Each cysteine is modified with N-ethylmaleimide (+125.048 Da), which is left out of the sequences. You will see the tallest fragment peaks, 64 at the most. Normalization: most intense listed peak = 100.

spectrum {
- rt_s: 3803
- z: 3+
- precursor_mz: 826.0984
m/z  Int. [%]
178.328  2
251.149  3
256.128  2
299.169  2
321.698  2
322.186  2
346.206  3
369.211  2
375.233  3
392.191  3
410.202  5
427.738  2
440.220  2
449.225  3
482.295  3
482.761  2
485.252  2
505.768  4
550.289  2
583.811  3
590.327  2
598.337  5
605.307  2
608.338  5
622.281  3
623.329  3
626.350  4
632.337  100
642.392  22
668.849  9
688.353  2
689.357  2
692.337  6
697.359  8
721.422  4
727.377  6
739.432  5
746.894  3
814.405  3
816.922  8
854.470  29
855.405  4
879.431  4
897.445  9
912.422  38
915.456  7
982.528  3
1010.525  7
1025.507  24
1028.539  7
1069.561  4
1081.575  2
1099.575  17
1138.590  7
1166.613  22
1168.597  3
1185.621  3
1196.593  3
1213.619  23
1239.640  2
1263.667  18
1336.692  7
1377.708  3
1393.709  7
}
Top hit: LHAYLESTLANPPSQPDPAVLSR
How sure: secure
Molecular formula: C110H174N30O35 | Theoretical neutral mass: 2475.2758 Da | Cleavages seen: 16 of 22 | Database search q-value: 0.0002 | Neutral mass: 2475.273 Da | Residues the ladder does not order: L1-H2, P16-D17, P18-V20, L21-R23
Explained peaks: 251.15 b2 | 299.17 internal LAN | 321.70 y6^2 | 322.19 b3 | 375.23 y3 | 410.20 internal PPSQ | 427.74 y8^2 | 449.23 b8-H2O^2 | 482.76 y9-H2O^2 | 485.25 b4 | 505.77 b9-H2O^2 | 550.29 b10^2 | 583.81 y11^2 | 598.34 b5 | 622.28 internal PPSQPD | 623.33 y12-H2O^2 | 632.34 y12^2 | 642.39 y6 | 689.36 y13^2 | 727.38 b6 | 814.41 b7 | 854.47 y8 | 897.45 b8-H2O | 915.46 b8 | 982.53 y9 | 1010.53 b9-H2O | 1028.54 b9 | 1069.56 y10 | 1099.58 b10 | 1166.61 y11 | 1185.62 a11 | 1196.59 b11-NH3 | 1213.62 b11 | 1263.67 y12 | 1377.71 y13

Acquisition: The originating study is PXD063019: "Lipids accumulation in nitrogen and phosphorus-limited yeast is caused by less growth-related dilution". The study covers Yarrowia lipolytica and Rhodotorula toruloides. The proteins had been digested by trypsin. Fragmentation technique: HCD.